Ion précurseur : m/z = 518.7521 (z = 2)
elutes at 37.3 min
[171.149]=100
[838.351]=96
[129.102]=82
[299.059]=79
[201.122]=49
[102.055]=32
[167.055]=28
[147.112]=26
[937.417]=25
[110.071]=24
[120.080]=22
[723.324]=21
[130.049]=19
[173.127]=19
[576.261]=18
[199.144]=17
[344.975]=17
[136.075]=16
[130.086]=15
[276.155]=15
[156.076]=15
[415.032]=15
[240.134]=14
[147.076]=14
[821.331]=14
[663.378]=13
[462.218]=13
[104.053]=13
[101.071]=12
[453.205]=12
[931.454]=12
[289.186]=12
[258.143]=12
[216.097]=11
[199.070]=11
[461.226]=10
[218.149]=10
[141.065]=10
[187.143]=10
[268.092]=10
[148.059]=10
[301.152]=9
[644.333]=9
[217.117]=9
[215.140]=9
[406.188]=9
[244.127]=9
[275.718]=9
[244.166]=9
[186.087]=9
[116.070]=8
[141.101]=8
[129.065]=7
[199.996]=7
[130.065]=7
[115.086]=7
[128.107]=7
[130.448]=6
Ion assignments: 102.055 E immonium; 120.080 F immonium; 129.102 y1-H2O+; 130.086 y1-NH3+; 147.112 y1+; 171.149 a2+; 199.144 b2+; 258.143 y2-H2O+; 276.155 y2+; 462.218 y4+; 576.261 y5+; 723.324 y6+; 821.331 y7-NH3+; 838.351 y7+; 937.417 y8+
Leading candidate: VVDFNGEEK
Certainty: 0.99
Other contenders: none in contention
Mods: none
Explained intensity: 46%
Taxon: Blautia producta
Observed mass: 1035.490 Da
Order not shown by the fragments: G6-E7

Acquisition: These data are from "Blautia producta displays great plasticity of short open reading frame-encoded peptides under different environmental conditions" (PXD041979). The sample material stems from Blautia producta ATCC 27340 = DSM 2950. Proteins were digested with trypsin. Fragmentation: HCD.